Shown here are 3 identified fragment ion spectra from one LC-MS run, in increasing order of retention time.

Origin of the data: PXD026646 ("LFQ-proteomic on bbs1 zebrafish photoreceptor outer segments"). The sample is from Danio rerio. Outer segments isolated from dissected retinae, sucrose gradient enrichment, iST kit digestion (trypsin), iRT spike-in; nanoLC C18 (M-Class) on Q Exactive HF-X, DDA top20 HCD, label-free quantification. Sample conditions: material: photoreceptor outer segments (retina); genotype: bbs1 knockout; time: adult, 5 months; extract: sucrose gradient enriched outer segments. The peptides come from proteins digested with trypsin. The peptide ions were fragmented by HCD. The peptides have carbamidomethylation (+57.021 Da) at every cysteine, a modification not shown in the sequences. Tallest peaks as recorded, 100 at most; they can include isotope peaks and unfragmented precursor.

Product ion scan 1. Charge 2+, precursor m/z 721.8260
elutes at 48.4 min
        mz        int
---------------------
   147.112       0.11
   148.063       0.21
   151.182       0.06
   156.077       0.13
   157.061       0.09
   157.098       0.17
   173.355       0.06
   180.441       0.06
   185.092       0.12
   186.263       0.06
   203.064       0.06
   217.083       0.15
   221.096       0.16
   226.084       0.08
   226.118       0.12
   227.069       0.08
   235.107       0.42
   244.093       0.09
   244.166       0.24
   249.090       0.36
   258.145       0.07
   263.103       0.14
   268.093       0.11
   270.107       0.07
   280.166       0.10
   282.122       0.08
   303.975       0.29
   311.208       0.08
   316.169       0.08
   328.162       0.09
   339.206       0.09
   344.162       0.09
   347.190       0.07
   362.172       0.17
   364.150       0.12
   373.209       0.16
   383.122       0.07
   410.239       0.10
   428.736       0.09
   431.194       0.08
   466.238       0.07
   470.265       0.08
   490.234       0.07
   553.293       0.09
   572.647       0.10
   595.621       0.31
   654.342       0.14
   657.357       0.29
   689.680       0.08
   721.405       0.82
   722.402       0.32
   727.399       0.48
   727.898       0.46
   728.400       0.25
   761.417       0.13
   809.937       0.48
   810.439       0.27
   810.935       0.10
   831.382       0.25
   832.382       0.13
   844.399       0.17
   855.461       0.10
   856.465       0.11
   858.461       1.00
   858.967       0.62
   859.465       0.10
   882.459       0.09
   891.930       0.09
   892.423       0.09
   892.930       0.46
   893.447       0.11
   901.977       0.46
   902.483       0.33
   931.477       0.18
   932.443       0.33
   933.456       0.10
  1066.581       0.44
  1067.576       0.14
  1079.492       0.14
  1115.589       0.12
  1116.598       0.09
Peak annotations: y10 = 932.443 | y9 = 831.382 | y3 = 373.209 | b2 = 217.083 | y11 = 1079.492 | y9+i = 832.382 | b3 = 364.150 | y1 = 147.112 | y2-H2O = 258.145
Best candidate: TDFFTGGESGAPEK
Assignment confidence: strong, 90%
Monoisotopic mass: 1441.6361 Da
Stretches of unproven order: T1-D2, G6-A11, P12-E13

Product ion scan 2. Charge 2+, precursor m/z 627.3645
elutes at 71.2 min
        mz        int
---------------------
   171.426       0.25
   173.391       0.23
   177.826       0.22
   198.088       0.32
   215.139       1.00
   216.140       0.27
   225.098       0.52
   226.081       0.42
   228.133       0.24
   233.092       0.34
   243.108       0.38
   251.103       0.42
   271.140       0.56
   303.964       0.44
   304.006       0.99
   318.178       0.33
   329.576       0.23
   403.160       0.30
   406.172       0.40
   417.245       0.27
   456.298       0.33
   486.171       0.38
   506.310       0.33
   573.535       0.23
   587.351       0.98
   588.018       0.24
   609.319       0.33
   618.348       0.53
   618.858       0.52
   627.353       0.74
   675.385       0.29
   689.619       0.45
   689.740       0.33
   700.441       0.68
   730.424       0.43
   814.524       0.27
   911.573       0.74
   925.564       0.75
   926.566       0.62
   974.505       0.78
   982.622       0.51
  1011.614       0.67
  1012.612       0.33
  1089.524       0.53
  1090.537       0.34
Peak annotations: y6 = 587.351 | y7 = 700.441 | y10 = 1011.614 | int(VNG) = 271.140 | parent-H2O²⁺ = 618.348 | b2-H2O = 225.098 | parent-NH3²⁺ = 618.858 | b2-NH3 = 226.081 | b2 = 243.108 | y10²⁺ = 506.310 | y10+i = 1012.612 | y3 = 318.178 | y4 = 417.245
Best candidate: QNPTLLGIVNGK
Assignment confidence: strong, 90%
Monoisotopic mass: 1252.7139 Da
Stretches of unproven order: Q1-N2, P3-L5, G7-I8, N10-K12

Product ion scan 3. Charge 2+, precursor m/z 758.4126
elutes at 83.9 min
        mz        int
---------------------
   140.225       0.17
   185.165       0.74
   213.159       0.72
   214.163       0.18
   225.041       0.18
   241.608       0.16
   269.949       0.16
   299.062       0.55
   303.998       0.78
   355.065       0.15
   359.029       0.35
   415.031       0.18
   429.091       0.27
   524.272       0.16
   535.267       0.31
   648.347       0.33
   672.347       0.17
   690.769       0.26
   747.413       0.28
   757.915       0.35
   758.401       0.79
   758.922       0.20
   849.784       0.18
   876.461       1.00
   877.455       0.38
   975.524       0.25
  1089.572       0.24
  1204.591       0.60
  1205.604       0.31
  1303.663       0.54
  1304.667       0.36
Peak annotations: y7 = 876.461 | a2 = 185.165 | b2 = 213.159 | y10 = 1204.591 | y11 = 1303.663 | y11+i = 1304.667 | y5 = 648.347 | y10+i = 1205.604 | y4 = 535.267 | y6 = 747.413 | y8 = 975.524 | y9 = 1089.572 | b2+i = 214.163 | b5-NH3 = 524.272
Best candidate: LVVDNVEVLTQMR
Assignment confidence: very strong, 99%
Monoisotopic mass: 1514.8127 Da
Stretches of unproven order: L1-V2, T10-R13